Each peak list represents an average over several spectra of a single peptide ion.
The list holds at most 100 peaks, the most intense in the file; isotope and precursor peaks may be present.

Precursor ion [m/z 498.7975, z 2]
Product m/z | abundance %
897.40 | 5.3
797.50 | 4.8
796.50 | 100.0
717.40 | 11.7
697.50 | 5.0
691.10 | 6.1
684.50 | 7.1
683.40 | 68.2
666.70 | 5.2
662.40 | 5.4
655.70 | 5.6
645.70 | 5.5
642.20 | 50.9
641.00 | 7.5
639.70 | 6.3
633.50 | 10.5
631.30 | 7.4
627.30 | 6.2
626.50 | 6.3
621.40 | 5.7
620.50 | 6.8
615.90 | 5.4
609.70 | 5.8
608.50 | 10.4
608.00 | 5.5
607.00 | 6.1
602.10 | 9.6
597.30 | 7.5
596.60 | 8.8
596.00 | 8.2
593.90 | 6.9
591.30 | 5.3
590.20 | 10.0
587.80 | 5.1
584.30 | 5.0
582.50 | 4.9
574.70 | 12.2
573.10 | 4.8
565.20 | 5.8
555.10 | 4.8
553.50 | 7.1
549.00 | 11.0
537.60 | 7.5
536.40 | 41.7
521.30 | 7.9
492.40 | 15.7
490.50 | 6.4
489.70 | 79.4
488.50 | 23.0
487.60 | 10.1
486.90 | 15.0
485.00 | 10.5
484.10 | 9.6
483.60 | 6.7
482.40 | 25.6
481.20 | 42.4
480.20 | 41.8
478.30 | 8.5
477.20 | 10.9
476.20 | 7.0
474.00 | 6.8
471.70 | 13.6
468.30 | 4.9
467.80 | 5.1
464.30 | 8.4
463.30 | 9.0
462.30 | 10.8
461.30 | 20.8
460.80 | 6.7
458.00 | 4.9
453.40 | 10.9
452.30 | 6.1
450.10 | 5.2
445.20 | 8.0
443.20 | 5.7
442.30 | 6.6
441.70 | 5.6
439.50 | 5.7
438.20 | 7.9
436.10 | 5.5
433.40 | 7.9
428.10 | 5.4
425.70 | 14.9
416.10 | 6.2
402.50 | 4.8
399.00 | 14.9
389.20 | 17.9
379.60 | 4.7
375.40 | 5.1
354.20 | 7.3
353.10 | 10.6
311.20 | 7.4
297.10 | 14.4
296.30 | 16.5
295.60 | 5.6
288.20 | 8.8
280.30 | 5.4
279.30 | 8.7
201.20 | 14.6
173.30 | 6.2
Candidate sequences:
- VTIFFTLR: high, 99%
Chemical formula: C49H77N11O11; Intensity explained: 34%; Protein match: Man(5)GlcNAc(2)-PP-dolichol translocation protein RFT1 (rft1, O94302); Protein positions: 207-214; Order not fixed by the main ion series: V1-T2, L7-R8
Marked peaks: [(288.20, "y2"), (389.20, "y3"), (536.40, "y4"), (683.40, "y5"), (796.50, "y6"), (399.00, "y6(2+)"), (201.20, "b2"), (461.30, "b4"), (608.50, "b5"), (296.30, "b3-H2O"), (489.70, "parent-H2O(2+)"), (537.60, "y4+i"), (684.50, "y5+i"), (797.50, "y6+i")]

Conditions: The biological material was derived from Schizosaccharomyces pombe. MS2 fragmentation method: CID. Fragment masses are of low resolution, good to about 0.5 m/z.